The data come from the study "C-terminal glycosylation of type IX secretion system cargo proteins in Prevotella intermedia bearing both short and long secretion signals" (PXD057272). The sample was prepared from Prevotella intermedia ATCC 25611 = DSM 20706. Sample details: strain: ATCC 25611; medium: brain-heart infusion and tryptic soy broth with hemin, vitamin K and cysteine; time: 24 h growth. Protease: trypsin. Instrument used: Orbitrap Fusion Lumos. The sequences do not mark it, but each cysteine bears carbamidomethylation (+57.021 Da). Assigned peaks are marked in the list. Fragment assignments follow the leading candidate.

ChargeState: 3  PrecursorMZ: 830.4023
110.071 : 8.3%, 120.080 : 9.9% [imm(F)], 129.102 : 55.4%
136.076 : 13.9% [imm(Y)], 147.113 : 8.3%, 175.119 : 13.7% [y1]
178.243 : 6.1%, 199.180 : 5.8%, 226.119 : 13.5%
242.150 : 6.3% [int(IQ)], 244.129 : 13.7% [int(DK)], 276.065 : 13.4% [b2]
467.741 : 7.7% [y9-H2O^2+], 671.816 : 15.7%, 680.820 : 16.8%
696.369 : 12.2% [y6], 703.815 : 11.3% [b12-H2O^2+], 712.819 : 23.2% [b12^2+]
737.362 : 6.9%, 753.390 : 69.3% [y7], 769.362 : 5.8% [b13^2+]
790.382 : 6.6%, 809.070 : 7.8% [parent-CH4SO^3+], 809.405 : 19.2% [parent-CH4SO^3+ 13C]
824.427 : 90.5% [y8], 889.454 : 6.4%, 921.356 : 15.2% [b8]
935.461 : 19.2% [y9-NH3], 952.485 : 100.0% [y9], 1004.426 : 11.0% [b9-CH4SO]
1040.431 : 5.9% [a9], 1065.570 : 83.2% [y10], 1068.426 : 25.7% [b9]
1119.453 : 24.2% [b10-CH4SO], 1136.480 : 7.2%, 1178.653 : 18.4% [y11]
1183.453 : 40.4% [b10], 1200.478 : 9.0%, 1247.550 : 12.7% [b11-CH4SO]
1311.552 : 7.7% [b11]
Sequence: DCM[Oxidation]VDRGAFDKIIQAGGYTSIR, probability 99%
Theoretical neutral mass: 2488.1839 Da; Mass error: +0.5 ppm; Measured neutral mass: 2488.185 Da